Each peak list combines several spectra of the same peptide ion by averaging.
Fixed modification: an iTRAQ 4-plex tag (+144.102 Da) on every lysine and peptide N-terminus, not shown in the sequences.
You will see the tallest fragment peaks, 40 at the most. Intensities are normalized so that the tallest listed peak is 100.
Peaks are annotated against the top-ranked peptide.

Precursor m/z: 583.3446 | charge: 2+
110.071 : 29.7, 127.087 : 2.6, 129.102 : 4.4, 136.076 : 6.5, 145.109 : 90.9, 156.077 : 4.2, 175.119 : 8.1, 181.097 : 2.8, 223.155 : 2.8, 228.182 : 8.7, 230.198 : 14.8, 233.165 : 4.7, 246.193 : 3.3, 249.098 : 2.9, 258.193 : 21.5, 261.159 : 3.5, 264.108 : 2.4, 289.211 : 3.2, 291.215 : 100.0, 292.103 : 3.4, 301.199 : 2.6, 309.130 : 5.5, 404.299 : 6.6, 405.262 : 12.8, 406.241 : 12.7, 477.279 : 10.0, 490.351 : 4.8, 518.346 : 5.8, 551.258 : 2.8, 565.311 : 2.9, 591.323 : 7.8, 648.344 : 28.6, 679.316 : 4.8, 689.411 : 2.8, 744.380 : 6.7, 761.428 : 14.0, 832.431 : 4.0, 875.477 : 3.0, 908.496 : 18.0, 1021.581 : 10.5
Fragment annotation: 291.22 (y(1)+); 406.24 (y(2)+); 477.28 (y(3)+); 591.32 (y(4)+); 648.34 (y(5)+); 761.43 (y(6)+); 908.50 (y(7)+); 258.19 (b(1)+); 405.26 (b(2)+); 518.35 (b(3)+); 689.41 (b(5)+); 875.48 (b(7)+); 230.20 (a(1)+); 490.35 (a(3)+); 233.17 (internal-FL-CO); 261.16 (internal-FL); 145.11 (tag ion)
ID: IFLGNADK 0.99
Theoretical neutral mass: 1164.6746 Da | Share of listed intensity explained: 73% | Residues the ladder does not order: none

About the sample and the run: Material from Plasmodium falciparum was analysed. For these spectra the fragmentation method was HCD.